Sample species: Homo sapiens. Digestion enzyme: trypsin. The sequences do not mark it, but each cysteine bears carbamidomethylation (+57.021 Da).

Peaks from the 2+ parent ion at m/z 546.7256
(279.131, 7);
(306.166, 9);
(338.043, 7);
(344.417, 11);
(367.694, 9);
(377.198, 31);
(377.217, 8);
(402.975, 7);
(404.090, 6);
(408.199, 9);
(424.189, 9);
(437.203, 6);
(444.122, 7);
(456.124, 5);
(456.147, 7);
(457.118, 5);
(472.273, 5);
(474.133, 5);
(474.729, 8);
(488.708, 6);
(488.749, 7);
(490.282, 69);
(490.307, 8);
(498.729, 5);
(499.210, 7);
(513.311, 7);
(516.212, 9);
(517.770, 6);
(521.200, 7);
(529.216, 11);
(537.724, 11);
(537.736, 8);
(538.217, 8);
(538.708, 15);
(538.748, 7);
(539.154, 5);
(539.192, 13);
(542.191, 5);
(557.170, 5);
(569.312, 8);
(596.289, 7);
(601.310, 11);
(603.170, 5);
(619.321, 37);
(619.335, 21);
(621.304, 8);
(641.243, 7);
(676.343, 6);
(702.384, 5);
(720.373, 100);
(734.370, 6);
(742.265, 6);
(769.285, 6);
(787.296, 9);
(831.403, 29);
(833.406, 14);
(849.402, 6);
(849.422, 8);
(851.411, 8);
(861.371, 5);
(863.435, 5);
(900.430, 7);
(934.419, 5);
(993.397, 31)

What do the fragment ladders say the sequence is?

A neutral mass of 1091.437 Da follows from the precursor at m/z 546.7256 with charge 2+.

Reading the y ions from the C-terminus, with water plus a proton (19.018) as the start:
y? 377.198: +358.180 = an unresolved gap
y? 490.282: +113.084 = L/I
y? 619.321: +129.039 = E
y? 720.373: +101.052 = T
y? 849.422: +129.049 = E
Going from the last y ion to the whole peptide (MH+): 243.02 = Y(+79.97)

From the N-terminus, the b series, with one proton (1.007) as its origin:
b? 474.133: +473.126 = an unresolved gap
b? 603.170: +129.037 = E
b? 787.296: +184.126 = a mass that would fit A + L/I
End of the b ladder to MH+ - H2O: 287.14 = a mass that would fit M + R, or T + W

Given the precursor mass, the b ion at 787.296 and the y ion at 377.198 break bonds that are 71.04 apart: A

What the steps support is Y[Phospho]ETELA[287.14]; they leave the rest open. L = Leu or Ile.

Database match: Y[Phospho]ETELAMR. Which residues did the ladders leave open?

287.14 Da is MR, whose residues add up to 287.142.
Calculated mass 1091.436 Da; observed 1091.437 Da.

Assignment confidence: confident, 99%
Identified fragments: 720.373 y6, 490.282 y4, 619.321 y5, 377.198 y3, 831.403 y7-H2O, 537.724 precursor-H2O^2, 601.310 y5-H2O, 787.296 b6, 538.217 precursor-NH3^2, 849.422 y7, 769.285 b6-H2O, 472.273 y4-H2O, 603.170 b4, 456.124 b3-H2O, 474.133 b3